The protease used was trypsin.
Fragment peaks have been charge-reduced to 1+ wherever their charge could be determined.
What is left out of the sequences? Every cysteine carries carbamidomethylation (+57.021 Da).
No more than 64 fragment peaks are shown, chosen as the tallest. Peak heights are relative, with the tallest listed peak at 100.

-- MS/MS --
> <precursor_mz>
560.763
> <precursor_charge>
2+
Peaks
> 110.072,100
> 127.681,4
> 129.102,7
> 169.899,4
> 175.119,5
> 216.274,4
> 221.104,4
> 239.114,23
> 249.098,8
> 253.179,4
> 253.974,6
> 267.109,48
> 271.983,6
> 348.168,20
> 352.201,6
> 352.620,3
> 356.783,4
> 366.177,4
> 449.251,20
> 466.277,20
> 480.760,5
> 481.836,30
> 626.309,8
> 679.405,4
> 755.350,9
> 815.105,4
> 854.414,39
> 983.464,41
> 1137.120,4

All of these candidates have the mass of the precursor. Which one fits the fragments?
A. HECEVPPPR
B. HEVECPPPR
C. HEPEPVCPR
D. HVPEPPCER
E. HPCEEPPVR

It's B: HEVECPPPR. b and y ions matched: 5 for A, 8 for B, 4 for C, 2 for D and 2 for E.

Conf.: 0.99
Fragment matches: Imm-H (110.072), y1 (175.119), a2 (239.114), b2-18 (249.098), b2 (267.109), b3-18 (348.168), y3-17 (352.201), b3 (366.177), y4-17 (449.251), y4 (466.277), y5 (626.309), y6 (755.350), y7 (854.414), y8 (983.464)